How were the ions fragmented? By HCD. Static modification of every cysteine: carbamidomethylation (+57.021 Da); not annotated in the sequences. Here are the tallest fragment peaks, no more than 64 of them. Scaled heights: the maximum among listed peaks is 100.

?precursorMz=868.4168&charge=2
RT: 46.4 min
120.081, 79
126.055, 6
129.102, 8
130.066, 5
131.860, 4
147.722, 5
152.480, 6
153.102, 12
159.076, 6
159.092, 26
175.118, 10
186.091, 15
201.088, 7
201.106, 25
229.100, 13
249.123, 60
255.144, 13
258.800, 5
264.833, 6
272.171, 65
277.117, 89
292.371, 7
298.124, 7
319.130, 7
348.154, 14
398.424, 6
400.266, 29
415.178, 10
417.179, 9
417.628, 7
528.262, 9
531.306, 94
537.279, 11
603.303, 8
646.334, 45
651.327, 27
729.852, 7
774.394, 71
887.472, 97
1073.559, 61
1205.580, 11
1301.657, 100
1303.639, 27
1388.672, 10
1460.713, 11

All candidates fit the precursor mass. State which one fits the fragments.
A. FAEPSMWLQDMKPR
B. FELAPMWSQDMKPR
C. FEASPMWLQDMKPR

Answer: C, FEASPMWLQDMKPR.

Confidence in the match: 99%
Marked peaks: 175.118 y1 +R; 272.171 y2 +P; 400.266 y3 +K; 531.306 y4 +M; 646.334 y5 +D; 774.394 y6 +Q; 887.472 y7 +L; 1073.559 y8 +W; 537.279 y8^2; 1301.657 y10 +PM; 651.327 y10^2; 1388.672 y11 +S; 277.117 b2 +FE; 348.154 b3 +A; 255.144 y2-NH3; 417.179 b4-H2O; 249.123 a2; 159.076 internal AS; 201.088 internal EA; 201.106 internal PM-CO; 229.100 internal PM; 415.178 internal PMW; 528.262 internal PMWL; 120.081 imm(F); 159.092 imm(W)